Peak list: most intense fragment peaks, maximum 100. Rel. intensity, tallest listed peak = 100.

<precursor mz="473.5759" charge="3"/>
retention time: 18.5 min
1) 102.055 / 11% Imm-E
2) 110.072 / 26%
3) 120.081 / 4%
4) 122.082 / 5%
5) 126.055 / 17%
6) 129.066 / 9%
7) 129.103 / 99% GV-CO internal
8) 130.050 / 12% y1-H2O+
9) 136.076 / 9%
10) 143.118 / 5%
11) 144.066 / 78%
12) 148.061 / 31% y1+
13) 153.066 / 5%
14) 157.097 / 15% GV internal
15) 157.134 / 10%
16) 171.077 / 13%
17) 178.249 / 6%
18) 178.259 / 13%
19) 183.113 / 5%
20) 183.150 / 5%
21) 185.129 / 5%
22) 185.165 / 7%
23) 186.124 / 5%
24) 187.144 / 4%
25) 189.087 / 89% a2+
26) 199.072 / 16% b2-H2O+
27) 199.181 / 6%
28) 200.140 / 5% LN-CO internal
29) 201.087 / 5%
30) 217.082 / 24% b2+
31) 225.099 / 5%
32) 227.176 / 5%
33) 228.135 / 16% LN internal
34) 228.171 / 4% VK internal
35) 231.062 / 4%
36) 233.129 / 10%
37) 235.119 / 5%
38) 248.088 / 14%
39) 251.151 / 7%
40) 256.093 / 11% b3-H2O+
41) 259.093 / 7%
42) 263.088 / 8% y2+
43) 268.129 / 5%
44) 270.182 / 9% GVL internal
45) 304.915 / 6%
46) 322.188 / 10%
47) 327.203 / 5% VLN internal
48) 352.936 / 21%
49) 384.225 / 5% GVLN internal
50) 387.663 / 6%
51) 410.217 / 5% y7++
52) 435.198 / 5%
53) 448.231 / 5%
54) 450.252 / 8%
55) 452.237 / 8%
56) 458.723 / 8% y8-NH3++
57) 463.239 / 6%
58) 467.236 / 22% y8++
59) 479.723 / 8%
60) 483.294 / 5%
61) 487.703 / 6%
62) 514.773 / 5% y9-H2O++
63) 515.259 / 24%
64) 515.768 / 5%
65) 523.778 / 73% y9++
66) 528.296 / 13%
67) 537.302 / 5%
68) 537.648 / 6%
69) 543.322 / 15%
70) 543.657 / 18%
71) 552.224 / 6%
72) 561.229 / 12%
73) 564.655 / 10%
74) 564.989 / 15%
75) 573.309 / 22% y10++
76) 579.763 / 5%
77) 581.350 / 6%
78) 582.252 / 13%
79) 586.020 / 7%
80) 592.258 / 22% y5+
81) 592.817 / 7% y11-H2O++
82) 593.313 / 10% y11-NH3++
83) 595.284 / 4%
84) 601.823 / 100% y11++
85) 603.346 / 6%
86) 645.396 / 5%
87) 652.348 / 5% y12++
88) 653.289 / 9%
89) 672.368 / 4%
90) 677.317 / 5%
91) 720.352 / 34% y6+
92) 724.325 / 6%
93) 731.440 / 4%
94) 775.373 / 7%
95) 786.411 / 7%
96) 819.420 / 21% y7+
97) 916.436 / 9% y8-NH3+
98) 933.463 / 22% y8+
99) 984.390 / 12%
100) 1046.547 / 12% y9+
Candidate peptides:
1. DTGVLNVKKNSDE 99%
Elemental formula: C58H99N17O24
Explained intensity: 54%
Bond coverage: 10 of 12
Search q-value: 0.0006
From protein: U3 small nucleolar ribonucleoprotein protein MPP10 (MPHOSPH10, O00566)
Location: 343-355
Observed mass: 1417.706 Da

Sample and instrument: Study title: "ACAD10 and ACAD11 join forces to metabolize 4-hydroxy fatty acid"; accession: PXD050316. The sample comes from Homo sapiens. Sample conditions: material: cell lysate affinity pull-down; extract: anti-HA pull-down. Proteolytic enzyme: Glu-C. Measured on Orbitrap Fusion Lumos (HCD).